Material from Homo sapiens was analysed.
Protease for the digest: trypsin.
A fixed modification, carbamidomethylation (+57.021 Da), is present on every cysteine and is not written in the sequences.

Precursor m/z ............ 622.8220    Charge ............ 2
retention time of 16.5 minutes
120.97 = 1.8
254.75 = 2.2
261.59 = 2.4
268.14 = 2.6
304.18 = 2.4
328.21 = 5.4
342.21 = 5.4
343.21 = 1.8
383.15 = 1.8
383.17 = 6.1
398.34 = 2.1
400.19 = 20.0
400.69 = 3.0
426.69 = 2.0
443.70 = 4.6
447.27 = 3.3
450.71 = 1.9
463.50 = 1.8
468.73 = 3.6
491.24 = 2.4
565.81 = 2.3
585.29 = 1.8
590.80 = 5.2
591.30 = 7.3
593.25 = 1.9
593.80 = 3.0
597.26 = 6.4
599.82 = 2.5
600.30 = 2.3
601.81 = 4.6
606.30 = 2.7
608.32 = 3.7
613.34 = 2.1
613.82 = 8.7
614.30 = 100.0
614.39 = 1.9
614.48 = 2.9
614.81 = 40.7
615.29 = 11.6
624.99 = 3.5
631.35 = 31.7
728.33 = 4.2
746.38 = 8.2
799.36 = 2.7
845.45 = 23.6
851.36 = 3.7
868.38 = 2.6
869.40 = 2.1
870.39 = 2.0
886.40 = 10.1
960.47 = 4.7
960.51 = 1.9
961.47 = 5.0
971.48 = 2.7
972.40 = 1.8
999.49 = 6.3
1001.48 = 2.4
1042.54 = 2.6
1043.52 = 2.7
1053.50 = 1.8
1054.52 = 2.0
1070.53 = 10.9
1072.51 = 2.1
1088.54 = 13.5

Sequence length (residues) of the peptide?
Number of residues: 11.

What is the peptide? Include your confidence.
RQDVDNASLAR - near certain, 99%

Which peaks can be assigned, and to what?
- b2-NH3, 268.14
- y3-NH3, 342.21
- b3-NH3, 383.17
- b3, 400.19
- b8++, 443.70
- b9-H2O++, 491.24
- b5-NH3, 597.26
- y6-H2O, 613.34
- p-H2O++, 613.82
- y6, 631.35
- b6, 728.33
- y7, 746.38
- b7, 799.36
- y8, 845.45
- b8-H2O, 868.38
- b8, 886.40
- y9, 960.47
- y9 iso1, 961.47
- b9, 999.49
- b10-NH3, 1053.50
- b10, 1070.53
- y10, 1088.54